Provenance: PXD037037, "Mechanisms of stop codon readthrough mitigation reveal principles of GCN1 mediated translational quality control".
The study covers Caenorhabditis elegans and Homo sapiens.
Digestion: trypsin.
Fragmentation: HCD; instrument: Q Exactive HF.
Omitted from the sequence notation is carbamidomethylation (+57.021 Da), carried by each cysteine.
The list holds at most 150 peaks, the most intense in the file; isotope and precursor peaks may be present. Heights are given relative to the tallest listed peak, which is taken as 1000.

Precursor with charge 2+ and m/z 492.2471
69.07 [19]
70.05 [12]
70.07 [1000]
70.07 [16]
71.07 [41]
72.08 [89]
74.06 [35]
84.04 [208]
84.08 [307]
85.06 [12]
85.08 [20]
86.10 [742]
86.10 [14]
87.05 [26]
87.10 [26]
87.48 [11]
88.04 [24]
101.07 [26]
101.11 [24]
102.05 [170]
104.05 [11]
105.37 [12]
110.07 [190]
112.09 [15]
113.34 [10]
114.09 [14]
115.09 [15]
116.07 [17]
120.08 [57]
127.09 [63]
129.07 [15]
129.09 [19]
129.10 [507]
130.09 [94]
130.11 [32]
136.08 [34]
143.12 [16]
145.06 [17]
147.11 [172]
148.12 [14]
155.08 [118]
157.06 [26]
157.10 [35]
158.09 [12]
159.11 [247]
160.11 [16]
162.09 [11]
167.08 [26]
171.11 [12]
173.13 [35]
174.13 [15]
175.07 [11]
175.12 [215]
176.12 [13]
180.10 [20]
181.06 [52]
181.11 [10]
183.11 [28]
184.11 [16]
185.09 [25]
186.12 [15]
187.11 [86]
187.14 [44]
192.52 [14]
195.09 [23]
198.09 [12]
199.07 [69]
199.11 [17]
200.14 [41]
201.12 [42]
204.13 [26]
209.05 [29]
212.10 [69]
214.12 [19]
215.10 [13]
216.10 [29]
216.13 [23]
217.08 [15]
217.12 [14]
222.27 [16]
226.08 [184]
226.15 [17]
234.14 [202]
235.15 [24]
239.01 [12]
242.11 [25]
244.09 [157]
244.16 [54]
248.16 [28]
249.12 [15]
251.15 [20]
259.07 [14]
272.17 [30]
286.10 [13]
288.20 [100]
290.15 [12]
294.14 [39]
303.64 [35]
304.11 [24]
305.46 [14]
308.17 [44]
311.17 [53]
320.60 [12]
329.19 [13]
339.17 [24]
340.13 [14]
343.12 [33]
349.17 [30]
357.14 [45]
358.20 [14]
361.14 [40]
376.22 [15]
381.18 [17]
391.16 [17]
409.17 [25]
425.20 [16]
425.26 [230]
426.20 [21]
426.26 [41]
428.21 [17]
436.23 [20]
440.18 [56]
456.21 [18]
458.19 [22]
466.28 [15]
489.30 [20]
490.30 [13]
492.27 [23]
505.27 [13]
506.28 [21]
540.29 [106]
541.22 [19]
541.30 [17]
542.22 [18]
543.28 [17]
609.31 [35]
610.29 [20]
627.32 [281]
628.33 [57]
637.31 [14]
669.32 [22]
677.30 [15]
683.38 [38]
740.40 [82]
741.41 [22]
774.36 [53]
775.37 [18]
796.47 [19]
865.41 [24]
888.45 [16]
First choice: ENLSDHLR
Estimated confidence: very high, 99%
Error: -3.6 ppm
Explained intensity: 36%
Protein's organism: Homo sapiens
Measured neutral mass: 982.480 Da
Explained peaks: 86.10 [immonium L/I]; 627.32 [y5]; 425.26 [y3]; 175.12 [y1]; 84.04 [immonium E-H2O]; 110.07 [immonium H]; 226.08 [b2-H2O]; 102.05 [a1]; 244.09 [b2]; 540.29 [y4]; 288.20 [y2]; 740.40 [y6]; 628.33 [y5 isotope]; 426.26 [y3 isotope]; 609.31 [y5-H2O]; 216.10 [a2]; 87.10 [immonium L/I isotope]; 87.05 [immonium N]; 88.04 [immonium D]; 339.17 [b3-H2O]; 741.41 [y6 isotope]; 426.20 [b4-H2O]; 610.29 [y5-NH3]; 541.22 [b5-H2O]; 112.09 [immonium R-NH3]; 340.13 [int. SDH]; 176.12 [y1 isotope]; 158.09 [y1-NH3]